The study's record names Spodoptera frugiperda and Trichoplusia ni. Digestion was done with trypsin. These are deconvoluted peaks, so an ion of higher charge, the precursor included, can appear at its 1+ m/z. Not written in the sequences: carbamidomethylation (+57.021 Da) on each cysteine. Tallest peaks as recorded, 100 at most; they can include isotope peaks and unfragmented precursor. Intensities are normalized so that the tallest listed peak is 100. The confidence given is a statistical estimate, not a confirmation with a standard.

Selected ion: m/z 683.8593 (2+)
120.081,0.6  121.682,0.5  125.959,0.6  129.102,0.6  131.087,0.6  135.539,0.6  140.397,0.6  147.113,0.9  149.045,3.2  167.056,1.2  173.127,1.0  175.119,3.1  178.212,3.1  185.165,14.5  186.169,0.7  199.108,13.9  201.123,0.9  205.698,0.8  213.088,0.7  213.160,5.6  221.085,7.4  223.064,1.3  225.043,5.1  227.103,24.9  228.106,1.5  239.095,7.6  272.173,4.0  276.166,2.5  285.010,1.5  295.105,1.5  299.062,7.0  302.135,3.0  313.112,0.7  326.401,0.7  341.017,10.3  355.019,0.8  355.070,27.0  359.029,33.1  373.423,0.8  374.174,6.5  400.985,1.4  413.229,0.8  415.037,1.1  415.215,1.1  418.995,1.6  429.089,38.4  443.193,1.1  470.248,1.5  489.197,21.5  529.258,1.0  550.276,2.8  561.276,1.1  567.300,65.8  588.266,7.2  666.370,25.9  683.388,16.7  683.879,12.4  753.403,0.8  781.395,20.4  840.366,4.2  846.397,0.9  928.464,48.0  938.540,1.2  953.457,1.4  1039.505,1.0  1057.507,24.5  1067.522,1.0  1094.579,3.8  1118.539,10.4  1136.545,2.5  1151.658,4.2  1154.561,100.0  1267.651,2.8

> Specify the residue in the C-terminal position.
R = arginine.

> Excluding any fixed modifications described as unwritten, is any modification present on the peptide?
None.

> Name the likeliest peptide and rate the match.
VLPEFDVPGHTR, probability 99%

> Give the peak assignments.
1154.56 [y10], 567.30 [y5], 928.46 [y8], 666.37 [y6], 227.10 [int(PE)], 1057.51 [y9], 489.20 [int(PEFD)], 781.40 [y7], 185.17 [a2], 199.11 [int(PE-CO)], 588.27 [int(PEFDV)], 374.17 [int(PEF)], 213.16 [b2], 175.12 [y1], 550.28 [y5-NH3], 1267.65 [y11], 276.17 [y2], 1136.55 [y10-H2O], 470.25 [y4], 228.11 [int(PE) iso1], 529.26 [y9²⁺], 1039.51 [y9-H2O], 413.23 [y3], 186.17 [a2 iso1], 120.08 [imm F]

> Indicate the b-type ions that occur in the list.
b2.

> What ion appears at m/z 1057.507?
m/z 1057.507: y9, the last 9 residues (EFDVPGHTR), charge 1+.

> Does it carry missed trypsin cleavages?
No site was missed.

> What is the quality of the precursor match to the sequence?
Calculated m/z: 683.8593; error: 0.0 ppm.